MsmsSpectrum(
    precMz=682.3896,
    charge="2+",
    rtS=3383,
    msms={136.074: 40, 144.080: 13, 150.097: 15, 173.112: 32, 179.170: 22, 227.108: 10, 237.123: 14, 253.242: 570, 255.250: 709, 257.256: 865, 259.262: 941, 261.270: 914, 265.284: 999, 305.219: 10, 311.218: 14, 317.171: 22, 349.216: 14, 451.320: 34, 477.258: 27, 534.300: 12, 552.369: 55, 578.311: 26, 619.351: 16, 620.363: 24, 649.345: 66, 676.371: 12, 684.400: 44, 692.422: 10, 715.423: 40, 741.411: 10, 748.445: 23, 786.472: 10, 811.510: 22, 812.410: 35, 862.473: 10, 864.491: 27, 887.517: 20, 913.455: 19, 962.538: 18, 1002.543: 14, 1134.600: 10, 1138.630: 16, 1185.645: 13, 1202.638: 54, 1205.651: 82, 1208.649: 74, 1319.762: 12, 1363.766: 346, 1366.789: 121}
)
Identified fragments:
y1 451.320
y2 552.369
y3 715.423
y4 786.472
y5 887.517
y6 1002.543
b2 477.258
b3 578.311
b4 649.345
b5 812.410
b6 913.455
p 1363.766
Imm-Y 136.074
Candidates, best first:
  [TMTpro]-GDTAYTK[TMTpro] - probable, 90%
PTMs: a TMTpro tag on the N-terminus and a TMTpro tag on K7; Theoretical neutral mass: 1362.7640 Da; Precursor mass error: +0.5 ppm; Explained intensity: 11%

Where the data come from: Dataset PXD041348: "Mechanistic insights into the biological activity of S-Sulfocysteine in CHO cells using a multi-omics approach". Biological source: Cricetulus griseus. Enzymatic digestion was performed using trypsin. Note that the instrument was timsTOF Pro.